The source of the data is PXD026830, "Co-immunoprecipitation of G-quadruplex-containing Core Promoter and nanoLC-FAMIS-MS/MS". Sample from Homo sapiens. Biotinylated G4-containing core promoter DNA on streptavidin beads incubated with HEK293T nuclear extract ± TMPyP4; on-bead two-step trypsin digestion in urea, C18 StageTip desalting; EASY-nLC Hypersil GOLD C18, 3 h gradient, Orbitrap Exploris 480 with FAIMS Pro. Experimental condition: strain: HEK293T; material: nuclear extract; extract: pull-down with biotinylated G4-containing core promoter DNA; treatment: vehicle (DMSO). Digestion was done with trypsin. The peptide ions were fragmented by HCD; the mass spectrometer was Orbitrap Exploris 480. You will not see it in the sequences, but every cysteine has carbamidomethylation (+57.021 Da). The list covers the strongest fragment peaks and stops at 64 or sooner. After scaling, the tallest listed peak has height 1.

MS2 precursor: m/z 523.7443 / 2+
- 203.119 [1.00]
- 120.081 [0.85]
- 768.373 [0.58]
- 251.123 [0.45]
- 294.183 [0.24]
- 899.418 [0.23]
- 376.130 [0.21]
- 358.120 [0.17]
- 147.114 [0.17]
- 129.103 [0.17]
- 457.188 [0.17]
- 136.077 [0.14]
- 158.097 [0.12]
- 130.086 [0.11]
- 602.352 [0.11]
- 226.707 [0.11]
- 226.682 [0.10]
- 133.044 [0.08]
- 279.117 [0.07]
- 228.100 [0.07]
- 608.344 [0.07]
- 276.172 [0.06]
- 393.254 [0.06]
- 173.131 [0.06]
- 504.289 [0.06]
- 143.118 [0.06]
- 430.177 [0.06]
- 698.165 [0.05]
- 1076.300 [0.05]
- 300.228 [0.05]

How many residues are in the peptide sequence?
Its length is 8 residues.

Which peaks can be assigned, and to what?
ion	m/z
y1	147.114
y2	294.183
y3	393.254
y5	608.344
y6	768.373
y7	899.418
b2	279.117
y1-H2O	129.103
y1-NH3	130.086
y2-H2O	276.172
a2	251.123
CNT-H2O internal	358.120
CNT internal	376.130
imm F	120.081
imm C(cam)	133.044

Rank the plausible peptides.
FMCNTVFK
Chance of being right: 99%

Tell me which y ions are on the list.
y1, y2, y3, y5, y6 and y7.

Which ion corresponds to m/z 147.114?
m/z 147.114 is due to y1, that is, the last residue (K), charge 1+.